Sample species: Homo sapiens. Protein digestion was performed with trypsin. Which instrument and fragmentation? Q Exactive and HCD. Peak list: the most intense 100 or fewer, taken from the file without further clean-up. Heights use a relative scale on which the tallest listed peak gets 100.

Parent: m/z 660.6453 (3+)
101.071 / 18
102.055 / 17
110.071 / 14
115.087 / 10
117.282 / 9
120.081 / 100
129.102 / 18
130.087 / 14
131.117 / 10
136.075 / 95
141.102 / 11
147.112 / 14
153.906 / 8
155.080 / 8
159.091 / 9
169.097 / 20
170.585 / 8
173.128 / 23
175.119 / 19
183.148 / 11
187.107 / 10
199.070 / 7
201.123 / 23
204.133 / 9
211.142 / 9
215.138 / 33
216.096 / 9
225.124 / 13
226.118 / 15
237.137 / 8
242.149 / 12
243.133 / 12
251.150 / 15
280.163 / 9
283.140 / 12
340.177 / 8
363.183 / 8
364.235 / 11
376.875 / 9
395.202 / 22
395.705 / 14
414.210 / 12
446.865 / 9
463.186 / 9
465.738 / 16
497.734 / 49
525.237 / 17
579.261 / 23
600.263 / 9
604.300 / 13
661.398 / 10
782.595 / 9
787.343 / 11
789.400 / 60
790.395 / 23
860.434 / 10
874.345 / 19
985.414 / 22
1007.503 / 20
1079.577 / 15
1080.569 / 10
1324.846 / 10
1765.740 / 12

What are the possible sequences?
{"TVM(+15.99)DEGPQVFAPLSEESK": "firm, 99%"}

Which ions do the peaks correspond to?
120.081 (Imm-F), 789.400 (y7), 173.128 (a2), 201.123 (b2), 579.261 (y5), 395.202 (y7(2+)), 1007.503 (y9), 129.102 (y1-H2O), 101.071 (Imm-Q), 102.055 (Imm-E), 395.705 (y7(2+) M+1), 147.112 (y1), 130.087 (y1-NH3), 283.140 (int(GPQ)), 860.434 (y8), 463.186 (b4), 363.183 (y3)

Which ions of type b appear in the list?
b2 and b4.

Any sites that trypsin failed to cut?
None present.